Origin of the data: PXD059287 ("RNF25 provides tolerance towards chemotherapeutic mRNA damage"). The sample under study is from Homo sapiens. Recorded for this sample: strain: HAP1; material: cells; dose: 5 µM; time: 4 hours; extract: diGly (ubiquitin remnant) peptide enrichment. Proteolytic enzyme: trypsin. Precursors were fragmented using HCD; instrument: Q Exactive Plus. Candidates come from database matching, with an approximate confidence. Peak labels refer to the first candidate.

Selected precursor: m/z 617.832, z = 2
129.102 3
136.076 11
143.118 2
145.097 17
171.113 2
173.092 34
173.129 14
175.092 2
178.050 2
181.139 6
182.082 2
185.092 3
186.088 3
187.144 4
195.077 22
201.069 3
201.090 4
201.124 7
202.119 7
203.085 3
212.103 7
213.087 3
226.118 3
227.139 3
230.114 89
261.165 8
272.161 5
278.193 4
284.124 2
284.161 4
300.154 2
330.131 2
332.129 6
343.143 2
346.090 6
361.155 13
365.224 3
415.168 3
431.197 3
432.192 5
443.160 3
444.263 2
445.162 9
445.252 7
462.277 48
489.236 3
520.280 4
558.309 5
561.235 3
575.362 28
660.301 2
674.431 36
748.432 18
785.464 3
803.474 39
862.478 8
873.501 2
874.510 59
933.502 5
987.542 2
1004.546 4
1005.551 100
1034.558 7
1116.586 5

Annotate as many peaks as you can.
ion	m/z
int MA-CO	175.092
y1	181.139
int PS	185.092
a2	202.119
int MA	203.085
b2-H2O	212.103
b2-NH3	213.087
b2	230.114
y2-NH3	261.165
y2	278.193
int AEV	300.154
int MAE	332.129
b3-H2O	343.143
b3	361.155
y3	365.224
b4-NH3	415.168
int MAEV	431.197
b4	432.192
y4-H2O	444.263
y4-NH3	445.252
y4	462.277
y10-H2O^2+	558.309
b5	561.235
y5	575.362
b6	660.301
y6	674.431
y7-H2O	785.464
y7	803.474
y8	874.510
y9-H2O	987.542
y9	1005.551
y10-NH3	1116.586

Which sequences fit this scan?
  TQMAEVLPSPR[+6.0201] (prob. 0.99)

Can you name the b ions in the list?
b2, b3, b4, b5 and b6.